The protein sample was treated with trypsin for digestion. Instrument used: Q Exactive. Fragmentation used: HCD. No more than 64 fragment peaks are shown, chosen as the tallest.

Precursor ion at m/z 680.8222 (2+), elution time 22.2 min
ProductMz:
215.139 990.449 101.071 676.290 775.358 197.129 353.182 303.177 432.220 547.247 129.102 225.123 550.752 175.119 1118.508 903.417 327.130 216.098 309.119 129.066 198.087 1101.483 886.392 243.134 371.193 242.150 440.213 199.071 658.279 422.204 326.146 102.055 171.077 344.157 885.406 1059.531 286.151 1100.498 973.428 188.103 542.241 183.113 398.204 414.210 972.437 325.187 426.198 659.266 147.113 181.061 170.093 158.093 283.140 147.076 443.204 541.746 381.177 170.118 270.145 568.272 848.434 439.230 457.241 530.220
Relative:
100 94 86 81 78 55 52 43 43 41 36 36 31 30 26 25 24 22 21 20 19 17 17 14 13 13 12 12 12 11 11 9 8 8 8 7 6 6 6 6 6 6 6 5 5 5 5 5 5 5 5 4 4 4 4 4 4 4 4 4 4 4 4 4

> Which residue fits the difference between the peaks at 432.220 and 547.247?
It works out to 115.027, which fits aspartate (D) (residue mass 115.027).

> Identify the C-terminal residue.
R, that is, arginine.

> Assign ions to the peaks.
y1 = 175.119, y2 = 303.177, y3 = 432.220, y4 = 547.247, y5 = 676.290, y6 = 775.358, y7 = 903.417, y8 = 990.449, y9 = 1118.508, b2 = 243.134, b3 = 371.193, y1-NH3 = 158.093, y2-NH3 = 286.151, y3-H2O = 414.210, y4-NH3 = 530.220, y5-H2O = 658.279, y5-NH3 = 659.266, y7-H2O = 885.406, y7-NH3 = 886.392, y7-H2O 2+ = 443.204, y8-H2O = 972.437, y8-NH3 = 973.428, y9-H2O = 1100.498, y9-NH3 = 1101.483, y9-H2O 2+ = 550.752, b2-H2O = 225.123, b3-H2O = 353.182, b4-H2O = 440.213, b5-H2O = 568.272, a1 = 102.055, a2 = 215.139, internal QS-CO = 188.103, internal QS-H2O = 198.087, internal QS = 216.098, internal IQ = 242.150, internal QSQ-H2O = 326.146, internal QSQ = 344.157, internal IQSQ = 457.241, Q immonium = 101.071

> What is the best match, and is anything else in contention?
EIQSQVEDEQR - 99%

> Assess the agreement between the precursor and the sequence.
The calculated m/z equals 680.8206; accordingly, the error equals +2.4 ppm.